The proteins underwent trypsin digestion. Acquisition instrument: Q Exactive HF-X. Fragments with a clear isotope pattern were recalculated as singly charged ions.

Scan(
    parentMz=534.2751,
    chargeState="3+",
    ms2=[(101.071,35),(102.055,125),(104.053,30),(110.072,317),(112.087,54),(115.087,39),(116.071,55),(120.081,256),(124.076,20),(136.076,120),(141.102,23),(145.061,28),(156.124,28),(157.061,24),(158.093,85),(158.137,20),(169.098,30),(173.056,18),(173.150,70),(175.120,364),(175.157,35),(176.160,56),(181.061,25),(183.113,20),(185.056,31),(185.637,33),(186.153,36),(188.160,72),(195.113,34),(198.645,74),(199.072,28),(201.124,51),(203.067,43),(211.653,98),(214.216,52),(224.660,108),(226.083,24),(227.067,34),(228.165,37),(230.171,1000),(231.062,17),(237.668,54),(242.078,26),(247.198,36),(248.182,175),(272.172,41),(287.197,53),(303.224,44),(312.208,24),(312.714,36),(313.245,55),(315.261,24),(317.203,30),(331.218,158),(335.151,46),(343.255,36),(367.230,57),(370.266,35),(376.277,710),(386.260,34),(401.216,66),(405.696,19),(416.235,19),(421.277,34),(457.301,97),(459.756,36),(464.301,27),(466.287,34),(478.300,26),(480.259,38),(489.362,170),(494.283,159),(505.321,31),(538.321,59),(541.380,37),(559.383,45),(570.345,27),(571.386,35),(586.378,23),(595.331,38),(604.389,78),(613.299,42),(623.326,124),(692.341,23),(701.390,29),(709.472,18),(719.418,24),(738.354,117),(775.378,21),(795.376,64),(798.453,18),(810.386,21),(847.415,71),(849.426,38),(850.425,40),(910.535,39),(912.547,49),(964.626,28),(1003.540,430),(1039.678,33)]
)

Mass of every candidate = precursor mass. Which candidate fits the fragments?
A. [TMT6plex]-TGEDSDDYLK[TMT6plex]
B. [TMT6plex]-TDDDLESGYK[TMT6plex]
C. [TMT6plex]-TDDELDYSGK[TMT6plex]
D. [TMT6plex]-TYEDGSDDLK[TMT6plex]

D: [TMT6plex]-TYEDGSDDLK[TMT6plex].

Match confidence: 99%
Labelled peaks:
102.055	Imm-E
136.076	Imm-Y
230.171	tag ion
303.224	a1
331.218	b1
376.277	y1
466.287	a2
489.362	y2
494.283	b2
586.378	y3-H2O
595.331	a3
604.389	y3
623.326	b3
719.418	y4
738.354	b4
795.376	b5